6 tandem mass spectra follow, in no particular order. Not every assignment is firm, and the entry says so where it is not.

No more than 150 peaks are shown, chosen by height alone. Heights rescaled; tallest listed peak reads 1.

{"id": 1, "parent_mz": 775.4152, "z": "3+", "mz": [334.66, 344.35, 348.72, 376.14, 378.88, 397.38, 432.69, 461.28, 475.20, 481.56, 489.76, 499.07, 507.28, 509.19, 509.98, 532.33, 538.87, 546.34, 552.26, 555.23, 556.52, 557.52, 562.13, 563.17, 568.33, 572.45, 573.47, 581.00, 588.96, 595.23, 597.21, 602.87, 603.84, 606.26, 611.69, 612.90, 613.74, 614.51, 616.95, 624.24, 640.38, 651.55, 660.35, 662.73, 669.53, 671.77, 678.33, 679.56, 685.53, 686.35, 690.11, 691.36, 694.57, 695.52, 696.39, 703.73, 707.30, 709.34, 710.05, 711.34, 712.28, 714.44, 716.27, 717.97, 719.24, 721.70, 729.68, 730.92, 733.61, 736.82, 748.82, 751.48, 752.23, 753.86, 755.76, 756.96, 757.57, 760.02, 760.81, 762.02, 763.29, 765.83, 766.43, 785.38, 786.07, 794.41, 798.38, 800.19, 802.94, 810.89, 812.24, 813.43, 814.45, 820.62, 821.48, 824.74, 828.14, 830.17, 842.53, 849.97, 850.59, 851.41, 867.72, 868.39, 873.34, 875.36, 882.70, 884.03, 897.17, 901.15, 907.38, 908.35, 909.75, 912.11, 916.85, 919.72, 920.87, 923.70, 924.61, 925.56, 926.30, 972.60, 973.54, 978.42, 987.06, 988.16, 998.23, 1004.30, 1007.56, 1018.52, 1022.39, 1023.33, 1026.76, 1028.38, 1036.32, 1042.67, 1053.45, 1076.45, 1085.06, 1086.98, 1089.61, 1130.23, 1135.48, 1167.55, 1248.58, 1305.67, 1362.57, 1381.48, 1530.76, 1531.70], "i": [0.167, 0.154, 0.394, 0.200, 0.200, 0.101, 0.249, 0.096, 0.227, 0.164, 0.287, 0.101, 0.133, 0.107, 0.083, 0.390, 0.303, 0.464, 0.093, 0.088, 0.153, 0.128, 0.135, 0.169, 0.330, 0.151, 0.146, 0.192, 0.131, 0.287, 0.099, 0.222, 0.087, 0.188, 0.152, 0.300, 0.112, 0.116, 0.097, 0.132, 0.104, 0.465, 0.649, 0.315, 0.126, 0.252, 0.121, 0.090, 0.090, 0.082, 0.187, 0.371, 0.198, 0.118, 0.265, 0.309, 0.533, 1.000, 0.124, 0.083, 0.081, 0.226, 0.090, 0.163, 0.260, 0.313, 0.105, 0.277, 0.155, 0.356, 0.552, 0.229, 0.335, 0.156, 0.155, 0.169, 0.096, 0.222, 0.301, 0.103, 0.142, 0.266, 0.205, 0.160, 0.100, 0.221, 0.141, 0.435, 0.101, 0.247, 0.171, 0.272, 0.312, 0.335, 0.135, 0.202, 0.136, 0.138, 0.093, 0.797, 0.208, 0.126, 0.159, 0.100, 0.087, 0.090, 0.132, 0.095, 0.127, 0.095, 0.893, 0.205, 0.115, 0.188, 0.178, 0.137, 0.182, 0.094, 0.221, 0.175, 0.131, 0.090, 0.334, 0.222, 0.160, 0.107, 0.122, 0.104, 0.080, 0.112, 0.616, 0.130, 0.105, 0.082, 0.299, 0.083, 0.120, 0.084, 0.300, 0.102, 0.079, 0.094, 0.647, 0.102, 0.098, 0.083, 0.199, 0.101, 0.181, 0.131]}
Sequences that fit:
- (tmt)-RLS(ph)QPAGGLLDSITNIFGR (near certain, 99%)
Mods: a TMT 6/10/11-plex tag on the N-terminus and phosphorylation on S3
Mass error: -0.6 ppm
Taxon: Homo sapiens
Observed mass: 2323.224 Da
Matched peaks: 606.26 -> y5 | 707.30 -> y6 | 907.38 -> y8 | 1022.39 -> y9 | 1135.48 -> y10 | 568.33 -> y10++ | 1248.58 -> y11 | 1305.67 -> y12 | 1362.57 -> y13 | 1530.76 -> y15 | 765.83 -> y15++ | 794.41 -> b4 | 1076.45 -> b8 | 538.87 -> b8++ | 595.23 -> b9++ | 651.55 -> b10++ | 709.34 -> b11++ | 916.85 -> b15++ | 973.54 -> b16++ | 475.20 -> y4-NH3 | 696.39 -> b4-H3PO4 | 348.72 -> b4-H3PO4++ | 873.34 -> b5-H2O | 432.69 -> b6-H3PO4++ | 461.28 -> b7-H3PO4++ | 546.34 -> b9-H3PO4++ | 602.87 -> b10-H3PO4++ | 660.35 -> b11-H3PO4++ | 703.73 -> b12-H3PO4++ | 760.81 -> b13-H3PO4++ | 810.89 -> b14-H3PO4++ | 924.61 -> b16-H3PO4++ | 908.35 -> y8 13C | 1023.33 -> y9 13C | 1531.70 -> y15 13C

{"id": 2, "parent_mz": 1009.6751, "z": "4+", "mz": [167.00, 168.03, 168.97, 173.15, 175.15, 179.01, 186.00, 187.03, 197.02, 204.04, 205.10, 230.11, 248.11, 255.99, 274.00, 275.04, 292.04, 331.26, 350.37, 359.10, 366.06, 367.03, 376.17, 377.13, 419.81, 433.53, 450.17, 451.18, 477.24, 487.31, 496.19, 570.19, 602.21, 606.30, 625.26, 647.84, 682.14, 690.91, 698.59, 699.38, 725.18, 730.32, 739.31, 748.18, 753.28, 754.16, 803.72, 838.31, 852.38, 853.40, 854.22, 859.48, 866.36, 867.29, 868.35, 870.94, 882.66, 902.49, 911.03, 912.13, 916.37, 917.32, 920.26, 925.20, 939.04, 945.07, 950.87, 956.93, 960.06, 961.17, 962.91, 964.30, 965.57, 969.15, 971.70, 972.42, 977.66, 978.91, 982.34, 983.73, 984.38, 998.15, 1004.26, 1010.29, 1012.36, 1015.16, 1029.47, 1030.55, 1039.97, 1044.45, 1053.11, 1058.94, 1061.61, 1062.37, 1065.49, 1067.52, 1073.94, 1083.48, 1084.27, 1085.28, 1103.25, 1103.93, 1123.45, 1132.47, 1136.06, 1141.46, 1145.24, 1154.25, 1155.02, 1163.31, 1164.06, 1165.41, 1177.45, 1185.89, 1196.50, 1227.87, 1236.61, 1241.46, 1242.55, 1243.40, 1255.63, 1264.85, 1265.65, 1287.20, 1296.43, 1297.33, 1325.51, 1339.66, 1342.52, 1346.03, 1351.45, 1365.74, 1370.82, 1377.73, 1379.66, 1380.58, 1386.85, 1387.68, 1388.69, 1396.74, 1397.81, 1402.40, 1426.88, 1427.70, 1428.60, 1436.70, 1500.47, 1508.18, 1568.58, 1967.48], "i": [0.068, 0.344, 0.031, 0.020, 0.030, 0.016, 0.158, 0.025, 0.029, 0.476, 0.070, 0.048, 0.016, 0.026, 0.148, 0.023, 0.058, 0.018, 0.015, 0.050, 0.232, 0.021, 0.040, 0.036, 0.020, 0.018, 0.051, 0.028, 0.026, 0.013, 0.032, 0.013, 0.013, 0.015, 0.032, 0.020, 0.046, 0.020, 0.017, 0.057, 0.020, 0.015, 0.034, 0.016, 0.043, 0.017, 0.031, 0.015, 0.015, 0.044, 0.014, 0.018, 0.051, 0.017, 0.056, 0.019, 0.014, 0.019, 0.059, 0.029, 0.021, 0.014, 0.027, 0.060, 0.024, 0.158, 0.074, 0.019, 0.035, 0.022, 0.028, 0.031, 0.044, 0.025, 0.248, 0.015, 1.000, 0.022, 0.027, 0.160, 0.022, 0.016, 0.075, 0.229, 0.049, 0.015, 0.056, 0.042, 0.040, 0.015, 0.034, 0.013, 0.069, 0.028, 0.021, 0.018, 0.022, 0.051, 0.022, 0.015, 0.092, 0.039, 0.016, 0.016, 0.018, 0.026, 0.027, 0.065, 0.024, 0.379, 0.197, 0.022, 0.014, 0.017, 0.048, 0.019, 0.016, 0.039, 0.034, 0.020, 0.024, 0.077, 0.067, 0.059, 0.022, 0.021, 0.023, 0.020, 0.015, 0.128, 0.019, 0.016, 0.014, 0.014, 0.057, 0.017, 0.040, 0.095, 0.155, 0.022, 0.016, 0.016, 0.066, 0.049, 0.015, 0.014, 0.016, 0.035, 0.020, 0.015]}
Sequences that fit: no reliable match
Observed mass: 4034.671 Da

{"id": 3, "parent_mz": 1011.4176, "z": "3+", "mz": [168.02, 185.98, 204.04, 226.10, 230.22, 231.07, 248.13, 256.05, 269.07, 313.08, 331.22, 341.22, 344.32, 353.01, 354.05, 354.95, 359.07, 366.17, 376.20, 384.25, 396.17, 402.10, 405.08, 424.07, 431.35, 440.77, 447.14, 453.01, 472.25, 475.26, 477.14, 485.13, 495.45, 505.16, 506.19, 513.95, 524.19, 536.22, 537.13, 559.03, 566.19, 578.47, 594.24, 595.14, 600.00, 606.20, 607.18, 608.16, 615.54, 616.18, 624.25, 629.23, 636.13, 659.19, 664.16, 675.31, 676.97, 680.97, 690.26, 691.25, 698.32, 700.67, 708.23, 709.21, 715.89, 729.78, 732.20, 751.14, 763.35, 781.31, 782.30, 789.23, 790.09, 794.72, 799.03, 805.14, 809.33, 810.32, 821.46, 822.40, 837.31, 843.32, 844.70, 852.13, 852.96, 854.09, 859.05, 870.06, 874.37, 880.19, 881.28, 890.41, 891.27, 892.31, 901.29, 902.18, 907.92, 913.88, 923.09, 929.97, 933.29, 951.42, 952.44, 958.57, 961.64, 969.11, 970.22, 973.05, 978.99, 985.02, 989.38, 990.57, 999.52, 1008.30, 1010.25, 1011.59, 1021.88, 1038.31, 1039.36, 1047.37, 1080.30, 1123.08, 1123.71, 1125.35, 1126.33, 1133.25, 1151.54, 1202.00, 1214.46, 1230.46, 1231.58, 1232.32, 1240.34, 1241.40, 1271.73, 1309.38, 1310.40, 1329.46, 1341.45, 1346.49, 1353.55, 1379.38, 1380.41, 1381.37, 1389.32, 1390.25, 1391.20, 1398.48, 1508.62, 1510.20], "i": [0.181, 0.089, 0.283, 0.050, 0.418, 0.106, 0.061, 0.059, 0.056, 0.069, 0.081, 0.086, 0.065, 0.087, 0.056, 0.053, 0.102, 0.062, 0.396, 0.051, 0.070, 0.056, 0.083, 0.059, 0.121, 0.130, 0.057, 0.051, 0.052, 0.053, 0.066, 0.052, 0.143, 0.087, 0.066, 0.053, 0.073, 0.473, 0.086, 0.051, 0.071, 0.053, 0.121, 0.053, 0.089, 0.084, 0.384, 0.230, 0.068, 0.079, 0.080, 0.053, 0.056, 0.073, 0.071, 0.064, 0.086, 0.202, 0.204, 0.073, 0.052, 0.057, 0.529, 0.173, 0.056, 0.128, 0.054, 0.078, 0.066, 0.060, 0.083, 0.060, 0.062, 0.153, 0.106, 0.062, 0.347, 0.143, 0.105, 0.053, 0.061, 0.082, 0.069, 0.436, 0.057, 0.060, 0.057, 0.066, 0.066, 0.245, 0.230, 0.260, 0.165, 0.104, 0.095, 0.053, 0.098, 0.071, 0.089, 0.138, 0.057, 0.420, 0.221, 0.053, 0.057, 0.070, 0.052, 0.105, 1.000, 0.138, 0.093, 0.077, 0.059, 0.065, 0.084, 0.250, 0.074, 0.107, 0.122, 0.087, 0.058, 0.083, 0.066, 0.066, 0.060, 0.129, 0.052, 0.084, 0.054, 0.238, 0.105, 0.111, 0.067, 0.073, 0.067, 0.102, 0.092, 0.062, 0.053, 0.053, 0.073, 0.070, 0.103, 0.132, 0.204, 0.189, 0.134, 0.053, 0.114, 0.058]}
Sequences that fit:
- (tmt)-GGSYSQAASSDS(ph)AQGS(ph)DVS(ph)LTAC(cam)K(tmt) (likely, 65%)
- (tmt)-GGSYSQAASS(ph)DSAQGS(ph)DVS(ph)LTAC(cam)K(tmt) (long shot, 15%)
- (tmt)-GGSYSQAASS(ph)DS(ph)AQGSDVS(ph)LTAC(cam)K(tmt) (long shot, 10%)
Observed mass: 3031.231 Da
Matched peaks for the leading candidate: 376.20 -> y1 | 536.22 -> y2 | 607.18 -> y3 | 708.23 -> y4 | 821.46 -> y5 | 594.24 -> b4 | 809.33 -> b6 | 880.19 -> b7 | 951.42 -> b8 | 1038.31 -> b9 | 1125.35 -> b10 | 359.07 -> y1-NH3 | 690.26 -> y4-H2O | 890.41 -> y6-H3PO4 | 1309.38 -> b12-H3PO4 | 1508.62 -> b14-H3PO4 | 794.72 -> b14-H2O++ | 978.99 -> precursor-H3PO4+++ | 537.13 -> y2 13C | 595.14 -> b4 13C | 709.21 -> y4 13C | 810.32 -> b6 13C | 822.40 -> y5 13C | 891.27 -> y6-H3PO4 13C | 952.44 -> b8 13C | 1310.40 -> b12-H3PO4 13C

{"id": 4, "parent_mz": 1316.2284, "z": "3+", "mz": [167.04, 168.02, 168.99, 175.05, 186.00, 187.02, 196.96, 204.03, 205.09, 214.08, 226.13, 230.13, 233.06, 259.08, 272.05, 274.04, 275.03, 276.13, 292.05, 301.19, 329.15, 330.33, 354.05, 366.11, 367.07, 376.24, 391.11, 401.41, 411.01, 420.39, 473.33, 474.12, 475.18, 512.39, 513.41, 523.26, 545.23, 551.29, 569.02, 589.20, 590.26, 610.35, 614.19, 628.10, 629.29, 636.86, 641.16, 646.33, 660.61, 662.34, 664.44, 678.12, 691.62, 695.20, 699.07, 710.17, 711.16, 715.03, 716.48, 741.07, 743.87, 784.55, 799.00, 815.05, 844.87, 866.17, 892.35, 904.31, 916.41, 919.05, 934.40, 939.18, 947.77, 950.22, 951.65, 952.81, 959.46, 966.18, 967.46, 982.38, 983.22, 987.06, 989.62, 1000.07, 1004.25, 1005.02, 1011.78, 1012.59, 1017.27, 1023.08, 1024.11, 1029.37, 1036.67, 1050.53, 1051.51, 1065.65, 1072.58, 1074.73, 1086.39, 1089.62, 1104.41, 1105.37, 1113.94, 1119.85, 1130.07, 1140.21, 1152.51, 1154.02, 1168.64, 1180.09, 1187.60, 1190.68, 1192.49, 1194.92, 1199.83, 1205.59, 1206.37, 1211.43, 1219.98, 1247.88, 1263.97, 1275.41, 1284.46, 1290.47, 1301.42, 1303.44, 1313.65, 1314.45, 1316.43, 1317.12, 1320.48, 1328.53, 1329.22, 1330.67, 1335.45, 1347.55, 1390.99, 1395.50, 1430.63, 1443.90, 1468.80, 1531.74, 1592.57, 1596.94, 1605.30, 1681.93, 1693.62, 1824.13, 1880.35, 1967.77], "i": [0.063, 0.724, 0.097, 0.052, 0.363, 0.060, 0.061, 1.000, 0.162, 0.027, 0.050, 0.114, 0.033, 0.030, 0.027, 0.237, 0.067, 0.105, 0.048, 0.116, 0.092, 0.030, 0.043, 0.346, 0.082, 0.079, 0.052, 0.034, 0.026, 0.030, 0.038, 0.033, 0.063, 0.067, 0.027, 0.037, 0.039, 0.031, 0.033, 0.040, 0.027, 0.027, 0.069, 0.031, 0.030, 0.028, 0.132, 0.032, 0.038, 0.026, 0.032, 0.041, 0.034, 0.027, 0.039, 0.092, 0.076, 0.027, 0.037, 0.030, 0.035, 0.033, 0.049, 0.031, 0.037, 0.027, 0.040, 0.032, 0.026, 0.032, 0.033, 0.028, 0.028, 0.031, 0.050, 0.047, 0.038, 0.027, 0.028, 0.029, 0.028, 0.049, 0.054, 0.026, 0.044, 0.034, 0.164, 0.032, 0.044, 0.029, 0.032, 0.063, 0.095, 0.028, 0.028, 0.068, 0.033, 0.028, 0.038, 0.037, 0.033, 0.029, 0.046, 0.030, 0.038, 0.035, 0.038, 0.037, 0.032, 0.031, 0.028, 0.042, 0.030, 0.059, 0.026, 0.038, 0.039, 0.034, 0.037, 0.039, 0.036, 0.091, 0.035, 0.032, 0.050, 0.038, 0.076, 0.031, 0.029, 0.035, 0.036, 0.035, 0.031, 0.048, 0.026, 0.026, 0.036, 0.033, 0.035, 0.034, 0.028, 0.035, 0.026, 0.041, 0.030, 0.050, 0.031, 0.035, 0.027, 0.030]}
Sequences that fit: no peptide assigned
Observed mass: 3945.663 Da

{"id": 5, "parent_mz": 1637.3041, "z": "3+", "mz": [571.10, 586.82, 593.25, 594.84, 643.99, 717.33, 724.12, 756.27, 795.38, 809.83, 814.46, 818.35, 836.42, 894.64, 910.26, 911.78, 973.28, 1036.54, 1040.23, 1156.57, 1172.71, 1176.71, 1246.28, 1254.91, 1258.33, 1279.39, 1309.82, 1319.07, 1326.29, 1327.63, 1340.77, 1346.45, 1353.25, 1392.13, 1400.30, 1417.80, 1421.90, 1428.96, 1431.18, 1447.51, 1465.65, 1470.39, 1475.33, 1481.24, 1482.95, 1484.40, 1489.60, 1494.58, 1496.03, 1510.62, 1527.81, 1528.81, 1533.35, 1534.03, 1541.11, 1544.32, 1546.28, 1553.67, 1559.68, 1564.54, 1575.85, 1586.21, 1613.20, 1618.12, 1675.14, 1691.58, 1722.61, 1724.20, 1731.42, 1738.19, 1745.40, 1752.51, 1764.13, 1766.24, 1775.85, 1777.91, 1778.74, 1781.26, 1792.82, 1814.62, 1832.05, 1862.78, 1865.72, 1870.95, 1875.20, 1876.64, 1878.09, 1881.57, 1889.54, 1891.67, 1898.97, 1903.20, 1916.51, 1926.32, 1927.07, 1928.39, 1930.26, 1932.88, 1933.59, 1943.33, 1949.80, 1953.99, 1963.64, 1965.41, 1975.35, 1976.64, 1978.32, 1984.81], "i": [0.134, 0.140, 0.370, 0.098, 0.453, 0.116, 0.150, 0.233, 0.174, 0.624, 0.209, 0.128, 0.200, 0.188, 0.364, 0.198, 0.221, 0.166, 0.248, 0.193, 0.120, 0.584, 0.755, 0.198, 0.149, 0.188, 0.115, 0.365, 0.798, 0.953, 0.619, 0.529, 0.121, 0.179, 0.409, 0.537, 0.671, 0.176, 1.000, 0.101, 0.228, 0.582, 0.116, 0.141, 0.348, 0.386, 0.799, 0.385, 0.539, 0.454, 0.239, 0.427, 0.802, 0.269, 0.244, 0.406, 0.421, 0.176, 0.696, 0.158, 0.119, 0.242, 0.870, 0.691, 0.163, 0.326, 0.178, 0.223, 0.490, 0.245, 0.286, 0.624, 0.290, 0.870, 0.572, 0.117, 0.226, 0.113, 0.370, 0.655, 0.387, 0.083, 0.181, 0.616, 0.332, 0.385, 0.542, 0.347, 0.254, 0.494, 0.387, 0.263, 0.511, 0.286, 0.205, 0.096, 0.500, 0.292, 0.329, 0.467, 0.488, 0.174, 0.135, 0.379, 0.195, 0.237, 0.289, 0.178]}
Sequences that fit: unassigned
Observed mass: 4908.890 Da

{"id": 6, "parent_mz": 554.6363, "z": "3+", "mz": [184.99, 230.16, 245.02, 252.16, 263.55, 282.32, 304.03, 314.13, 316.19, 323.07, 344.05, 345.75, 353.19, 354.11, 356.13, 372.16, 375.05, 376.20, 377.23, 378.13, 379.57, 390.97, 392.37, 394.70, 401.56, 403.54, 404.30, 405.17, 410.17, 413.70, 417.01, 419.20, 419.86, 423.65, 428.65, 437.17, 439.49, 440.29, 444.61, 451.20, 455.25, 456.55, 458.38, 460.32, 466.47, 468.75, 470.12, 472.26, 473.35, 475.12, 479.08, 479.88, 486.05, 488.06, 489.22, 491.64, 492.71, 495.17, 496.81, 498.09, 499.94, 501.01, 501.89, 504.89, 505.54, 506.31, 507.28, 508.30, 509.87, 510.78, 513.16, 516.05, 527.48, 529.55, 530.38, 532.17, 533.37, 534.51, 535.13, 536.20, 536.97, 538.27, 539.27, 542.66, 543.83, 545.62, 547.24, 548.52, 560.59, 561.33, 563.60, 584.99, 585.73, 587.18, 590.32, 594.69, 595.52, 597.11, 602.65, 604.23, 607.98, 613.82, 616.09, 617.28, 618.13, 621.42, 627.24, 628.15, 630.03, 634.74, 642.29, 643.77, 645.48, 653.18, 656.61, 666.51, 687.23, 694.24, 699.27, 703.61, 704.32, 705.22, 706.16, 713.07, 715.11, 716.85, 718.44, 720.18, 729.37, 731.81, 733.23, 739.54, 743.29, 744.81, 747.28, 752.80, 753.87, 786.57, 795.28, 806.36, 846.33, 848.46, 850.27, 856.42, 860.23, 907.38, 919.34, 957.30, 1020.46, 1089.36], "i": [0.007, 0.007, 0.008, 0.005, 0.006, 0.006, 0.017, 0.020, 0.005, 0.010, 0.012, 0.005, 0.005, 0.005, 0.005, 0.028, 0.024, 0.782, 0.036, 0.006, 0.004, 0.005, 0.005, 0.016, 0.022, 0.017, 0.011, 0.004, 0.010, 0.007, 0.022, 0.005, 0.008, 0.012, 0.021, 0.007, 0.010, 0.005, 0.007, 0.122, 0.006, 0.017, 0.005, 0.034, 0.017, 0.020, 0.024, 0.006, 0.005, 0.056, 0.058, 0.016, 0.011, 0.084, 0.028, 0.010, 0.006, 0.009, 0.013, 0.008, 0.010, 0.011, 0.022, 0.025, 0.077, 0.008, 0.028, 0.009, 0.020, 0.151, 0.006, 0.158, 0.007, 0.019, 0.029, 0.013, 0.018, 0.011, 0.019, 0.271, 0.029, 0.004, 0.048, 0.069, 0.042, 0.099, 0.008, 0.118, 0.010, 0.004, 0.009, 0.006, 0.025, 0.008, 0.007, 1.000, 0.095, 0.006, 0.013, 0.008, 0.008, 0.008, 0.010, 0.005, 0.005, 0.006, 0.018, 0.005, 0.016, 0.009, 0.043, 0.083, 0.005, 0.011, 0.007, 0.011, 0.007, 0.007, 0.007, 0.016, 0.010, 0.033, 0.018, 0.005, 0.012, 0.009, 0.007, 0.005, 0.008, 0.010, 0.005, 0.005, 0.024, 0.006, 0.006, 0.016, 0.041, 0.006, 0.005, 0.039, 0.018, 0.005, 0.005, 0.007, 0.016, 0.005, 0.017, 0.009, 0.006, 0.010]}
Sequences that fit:
- (tmt)-AAM(ox)SVTLTS(ph)VK(tmt) (very likely, 95%)
- (tmt)-AAM(ox)SVTLT(ph)SVK(tmt) (long shot, 5%)
Mods: a TMT 6/10/11-plex tag on the N-terminus, oxidation on M3, phosphorylation on S9 and a TMT 6/10/11-plex tag on K11
Mass error: -0.4 ppm
Observed mass: 1660.887 Da
Matched peaks for the leading candidate: 376.20 -> y1 | 642.29 -> y3 | 743.29 -> y4 | 428.65 -> y5++ | 372.16 -> b2 | 705.22 -> b5 | 806.36 -> b6 | 460.32 -> b7++ | 510.78 -> b8++ | 643.77 -> b10++ | 451.20 -> b7-H2O++ | 501.89 -> b8-H2O++ | 545.62 -> b9-H3PO4++ | 594.69 -> b9++ or b10-H3PO4++ | 548.52 -> precursor-H2O+++ | 377.23 -> y1 13C | 706.16 -> b5 13C

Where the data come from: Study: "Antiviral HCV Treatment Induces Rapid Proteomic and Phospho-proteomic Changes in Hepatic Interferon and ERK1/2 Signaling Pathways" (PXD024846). Material from Homo sapiens was analysed. Run on Orbitrap Fusion. Fragment tolerance: 0.5 m/z.